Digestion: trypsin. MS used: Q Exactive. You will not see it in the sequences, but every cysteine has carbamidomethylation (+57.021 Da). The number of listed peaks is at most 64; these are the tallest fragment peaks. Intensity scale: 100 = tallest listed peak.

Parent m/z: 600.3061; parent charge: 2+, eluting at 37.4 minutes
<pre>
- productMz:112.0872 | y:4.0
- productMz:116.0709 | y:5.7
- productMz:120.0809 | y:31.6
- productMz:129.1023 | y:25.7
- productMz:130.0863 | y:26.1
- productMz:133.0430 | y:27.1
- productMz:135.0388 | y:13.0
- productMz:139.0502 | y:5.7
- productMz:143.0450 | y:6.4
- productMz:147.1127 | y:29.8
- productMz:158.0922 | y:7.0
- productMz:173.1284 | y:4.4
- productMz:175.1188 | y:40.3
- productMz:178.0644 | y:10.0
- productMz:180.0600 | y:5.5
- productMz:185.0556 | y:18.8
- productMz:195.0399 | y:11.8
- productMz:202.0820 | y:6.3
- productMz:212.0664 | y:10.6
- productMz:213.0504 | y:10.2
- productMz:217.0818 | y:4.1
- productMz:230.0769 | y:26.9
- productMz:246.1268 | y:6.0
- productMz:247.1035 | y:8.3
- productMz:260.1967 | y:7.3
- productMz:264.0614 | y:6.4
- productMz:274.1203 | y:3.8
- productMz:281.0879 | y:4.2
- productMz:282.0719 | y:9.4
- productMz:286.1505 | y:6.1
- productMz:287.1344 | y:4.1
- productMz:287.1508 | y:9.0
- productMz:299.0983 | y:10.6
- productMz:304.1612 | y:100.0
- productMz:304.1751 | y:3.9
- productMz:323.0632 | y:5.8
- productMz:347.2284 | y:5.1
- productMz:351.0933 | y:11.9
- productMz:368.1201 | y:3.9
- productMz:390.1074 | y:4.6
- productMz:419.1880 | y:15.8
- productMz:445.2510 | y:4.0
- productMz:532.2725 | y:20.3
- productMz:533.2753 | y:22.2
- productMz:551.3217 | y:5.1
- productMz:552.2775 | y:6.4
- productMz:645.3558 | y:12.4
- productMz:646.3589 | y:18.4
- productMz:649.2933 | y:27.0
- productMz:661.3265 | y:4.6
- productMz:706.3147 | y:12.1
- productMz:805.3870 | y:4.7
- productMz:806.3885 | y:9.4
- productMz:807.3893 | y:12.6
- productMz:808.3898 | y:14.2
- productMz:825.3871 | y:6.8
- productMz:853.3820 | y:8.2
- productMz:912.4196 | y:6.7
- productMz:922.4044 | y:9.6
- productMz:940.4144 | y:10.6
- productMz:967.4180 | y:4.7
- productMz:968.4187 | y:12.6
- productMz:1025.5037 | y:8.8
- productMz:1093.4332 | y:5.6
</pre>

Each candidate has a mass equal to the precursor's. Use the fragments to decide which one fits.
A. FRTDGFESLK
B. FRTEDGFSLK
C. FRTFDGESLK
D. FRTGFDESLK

FRTEDGFSLK (B).

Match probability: 0.99
Assignments:
112.0872  imm(R-NH3)
120.0809  imm(F)
129.1023  y1-H2O
130.0863  y1-NH3
147.1127  y1
260.1967  y2
287.1508  b2-NH3
304.1751  b2
347.2284  y3
551.3217  y5
649.2933  b5
706.3147  b6
825.3871  a7
853.3820  b7
912.4196  a8
922.4044  b8-H2O
940.4144  b8